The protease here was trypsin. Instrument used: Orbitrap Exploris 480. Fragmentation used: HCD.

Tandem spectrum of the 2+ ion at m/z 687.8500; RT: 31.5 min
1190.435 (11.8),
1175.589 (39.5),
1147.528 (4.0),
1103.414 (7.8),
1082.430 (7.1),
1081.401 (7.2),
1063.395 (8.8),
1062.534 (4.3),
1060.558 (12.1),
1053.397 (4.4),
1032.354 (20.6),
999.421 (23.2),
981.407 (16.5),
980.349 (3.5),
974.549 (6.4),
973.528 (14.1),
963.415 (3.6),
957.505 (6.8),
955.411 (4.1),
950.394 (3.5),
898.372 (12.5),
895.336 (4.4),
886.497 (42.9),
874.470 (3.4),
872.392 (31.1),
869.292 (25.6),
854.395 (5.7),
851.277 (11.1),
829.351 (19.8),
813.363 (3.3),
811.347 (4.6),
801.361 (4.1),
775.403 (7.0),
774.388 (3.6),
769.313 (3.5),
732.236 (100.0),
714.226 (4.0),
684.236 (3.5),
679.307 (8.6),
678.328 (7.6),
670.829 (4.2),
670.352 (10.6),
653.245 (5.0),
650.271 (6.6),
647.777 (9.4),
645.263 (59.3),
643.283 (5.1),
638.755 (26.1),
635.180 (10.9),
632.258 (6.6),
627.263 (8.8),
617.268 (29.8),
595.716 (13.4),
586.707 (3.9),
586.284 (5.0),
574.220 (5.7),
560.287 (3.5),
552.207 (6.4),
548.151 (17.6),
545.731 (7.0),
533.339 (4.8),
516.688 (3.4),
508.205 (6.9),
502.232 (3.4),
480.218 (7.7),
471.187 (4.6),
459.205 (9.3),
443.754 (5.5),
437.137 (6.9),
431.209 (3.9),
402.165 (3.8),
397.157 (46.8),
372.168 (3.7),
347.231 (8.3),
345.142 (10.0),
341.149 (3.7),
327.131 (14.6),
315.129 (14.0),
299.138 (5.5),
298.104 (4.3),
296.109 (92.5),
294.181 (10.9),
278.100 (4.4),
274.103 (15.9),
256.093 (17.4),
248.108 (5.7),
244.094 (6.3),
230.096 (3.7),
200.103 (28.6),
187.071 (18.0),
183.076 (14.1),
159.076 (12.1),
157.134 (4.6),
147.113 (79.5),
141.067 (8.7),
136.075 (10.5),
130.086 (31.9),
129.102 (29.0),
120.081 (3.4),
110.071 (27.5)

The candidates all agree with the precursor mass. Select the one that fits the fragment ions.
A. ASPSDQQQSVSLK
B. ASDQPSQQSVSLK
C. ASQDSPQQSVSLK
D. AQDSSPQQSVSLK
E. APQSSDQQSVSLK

Option D.

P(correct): 0.99
Matched peaks: 129.102 is y1-H2O, 130.086 is y1-NH3, 147.113 is y1, 183.076 is b2-NH3, 200.103 is b2, 298.104 is b3-NH3, 315.129 is b3, 347.231 is y3, 402.165 is b4, 443.754 is y8(2+), 471.187 is b5-H2O, 886.497 is y8, 973.528 is y9, 1060.558 is y10, 1175.589 is y11